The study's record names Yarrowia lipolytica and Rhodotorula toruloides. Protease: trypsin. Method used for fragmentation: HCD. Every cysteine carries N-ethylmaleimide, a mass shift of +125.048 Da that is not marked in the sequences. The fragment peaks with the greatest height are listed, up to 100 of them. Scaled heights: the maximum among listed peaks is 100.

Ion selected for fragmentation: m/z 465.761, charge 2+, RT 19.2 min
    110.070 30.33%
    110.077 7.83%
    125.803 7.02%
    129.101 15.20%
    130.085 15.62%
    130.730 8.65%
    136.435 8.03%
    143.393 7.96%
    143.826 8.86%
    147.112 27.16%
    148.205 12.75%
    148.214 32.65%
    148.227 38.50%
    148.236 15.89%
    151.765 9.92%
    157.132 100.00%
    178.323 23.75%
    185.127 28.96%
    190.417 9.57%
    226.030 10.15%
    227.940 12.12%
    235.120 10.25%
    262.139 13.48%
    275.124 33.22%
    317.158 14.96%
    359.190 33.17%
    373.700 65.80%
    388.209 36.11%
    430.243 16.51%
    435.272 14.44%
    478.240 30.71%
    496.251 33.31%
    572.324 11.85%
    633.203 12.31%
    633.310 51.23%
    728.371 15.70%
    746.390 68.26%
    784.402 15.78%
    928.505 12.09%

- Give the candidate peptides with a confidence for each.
  AIIHHPDK, very strong

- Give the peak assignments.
  a2 (157.132) | y6 (746.390) | y6++ (373.700) | y5 (633.310) | internal-IHH (388.209) | y4 (496.251) | internal-HH (275.124) | y3 (359.190) | y4-H2O (478.240) | H immonium (110.070) | b2 (185.127) | y1 (147.112) | y7++ (430.243) | b7 (784.402) | y6-H2O (728.371) | y1-NH3 (130.085) | y1-H2O (129.101) | y5++ (317.158) | b4 (435.272) | y2 (262.139) | b5 (572.324) | internal-HP (235.120)

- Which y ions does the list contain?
  y1, y2, y3, y4, y5, y6 and y7.

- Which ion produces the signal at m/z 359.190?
  The signal at m/z 359.190 corresponds to y3, namely the last 3 residues (PDK), charge 1+.